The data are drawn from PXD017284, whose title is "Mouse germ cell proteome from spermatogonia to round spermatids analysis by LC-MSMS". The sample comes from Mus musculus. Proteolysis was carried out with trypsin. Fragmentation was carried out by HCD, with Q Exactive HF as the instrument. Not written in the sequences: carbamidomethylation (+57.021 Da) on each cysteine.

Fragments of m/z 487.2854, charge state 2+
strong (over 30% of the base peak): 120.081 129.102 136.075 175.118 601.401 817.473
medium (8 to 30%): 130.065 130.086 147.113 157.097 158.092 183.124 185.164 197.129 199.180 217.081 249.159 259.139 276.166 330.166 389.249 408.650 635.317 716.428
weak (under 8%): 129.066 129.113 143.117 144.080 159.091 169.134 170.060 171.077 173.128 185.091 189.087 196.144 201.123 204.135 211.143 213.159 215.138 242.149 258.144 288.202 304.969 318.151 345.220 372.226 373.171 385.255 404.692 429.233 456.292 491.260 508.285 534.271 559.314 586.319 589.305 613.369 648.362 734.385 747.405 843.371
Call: GVTDIVITR [confident]
Mods: none | Formula: C42H76N12O14 | Monoisotopic mass: 972.5604 Da | Error: -4.3 ppm | Backbone bonds with an ion: 6 of 8 | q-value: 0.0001 | Protein match: 2-oxoglutarate and iron-dependent oxygenase domain-containing protein 3 (Ogfod3, Q9D136)
Explained peaks: 175.118: y1, 276.166: y2, 389.249: y3, 601.401: y5, 716.428: y6, 817.473: y7, 157.097: b2, 258.144: b3, 373.171: b4, 158.092: y1-NH3, 259.139: y2-NH3, 372.226: y3-NH3, 129.102: a2, 173.128: int. VT-CO, 185.164: int. IV-CO, 189.087: int. TD-CO, 197.129: int. IT-H2O, 201.123: int. VT, 213.159: int. IV, 215.138: int. IT, 217.081: int. TD, 330.166: int. TDI, 429.233: int. VTDI, 129.113: imm R